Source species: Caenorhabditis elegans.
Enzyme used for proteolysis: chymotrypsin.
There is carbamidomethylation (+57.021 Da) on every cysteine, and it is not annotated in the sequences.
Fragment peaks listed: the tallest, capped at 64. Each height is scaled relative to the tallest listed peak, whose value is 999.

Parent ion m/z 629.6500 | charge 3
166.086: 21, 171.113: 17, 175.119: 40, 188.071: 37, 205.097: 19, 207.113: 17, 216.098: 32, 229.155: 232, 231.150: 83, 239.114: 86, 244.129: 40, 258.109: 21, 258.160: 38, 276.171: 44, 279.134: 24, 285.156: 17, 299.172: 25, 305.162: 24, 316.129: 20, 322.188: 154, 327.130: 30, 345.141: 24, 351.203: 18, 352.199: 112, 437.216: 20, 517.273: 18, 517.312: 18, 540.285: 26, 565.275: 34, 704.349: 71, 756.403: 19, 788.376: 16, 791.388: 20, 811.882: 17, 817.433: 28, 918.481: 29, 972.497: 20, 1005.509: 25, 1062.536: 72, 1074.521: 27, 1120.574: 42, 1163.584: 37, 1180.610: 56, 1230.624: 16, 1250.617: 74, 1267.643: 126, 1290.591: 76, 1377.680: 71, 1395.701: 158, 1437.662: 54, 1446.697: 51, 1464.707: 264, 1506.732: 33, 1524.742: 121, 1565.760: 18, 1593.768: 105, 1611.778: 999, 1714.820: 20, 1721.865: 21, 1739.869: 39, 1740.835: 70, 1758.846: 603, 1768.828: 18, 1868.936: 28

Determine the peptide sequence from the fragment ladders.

The precursor m/z of 629.6500 at charge 3+ translates to a neutral mass of 1885.928 Da.

y series from the C-terminal end, starting value H2O + H+ (19.018):
y1 166.086: +147.068 = F
y2 322.188: +156.102 = R
y3 437.216: +115.028 = D
y4 565.275: +128.059 = Q
y 1180.610: +615.335 = an unresolved gap
y 1267.643: +87.033 = S
y 1395.701: +128.058 = Q
y 1524.742: +129.041 = E
y 1611.778: +87.036 = S
y 1758.846: +147.068 = F
Remaining mass between the last y ion and MH+: 128.09 = K

b series, N-terminal residue first, counted from a proton (1.007):
b2 276.171: +275.164 = possibly F + K (order not shown)
b 1565.760: +1289.589 = an unresolved gap
b 1721.865: +156.105 = R
Going from the last b ion to the whole peptide (MH+ minus water): 147.06 = F

These steps get as far as KFSEQS[615.335 Da]QDRF, leaving the gaps open.

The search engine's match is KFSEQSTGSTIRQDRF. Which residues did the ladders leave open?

Gap 615.335 -> TGSTIR (615.334)
Whole peptide: calculated 1885.928 Da, measured 1885.928.

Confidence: 0.99
Peak identities:
m/z 166.086: y1
m/z 216.098: internal-QS
m/z 258.109: internal-EQ
m/z 258.160: b2-H2O
m/z 276.171: b2
m/z 305.162: y2-NH3
m/z 322.188: y2
m/z 327.130: internal-SEQ-H2O
m/z 345.141: internal-SEQ
m/z 437.216: y3
m/z 540.285: y9²⁺
m/z 565.275: y4
m/z 704.349: y5-NH3
m/z 817.433: y6-NH3
m/z 918.481: y7-NH3
m/z 1005.509: y8-NH3
m/z 1062.536: y9-NH3
m/z 1163.584: y10-NH3
m/z 1180.610: y10
m/z 1250.617: y11-NH3
m/z 1267.643: y11
m/z 1377.680: y12-H2O
m/z 1395.701: y12
m/z 1506.732: y13-H2O
m/z 1524.742: y13
m/z 1565.760: b14
m/z 1593.768: y14-H2O
m/z 1611.778: y14
m/z 1721.865: b15
m/z 1740.835: y15-H2O
m/z 1758.846: y15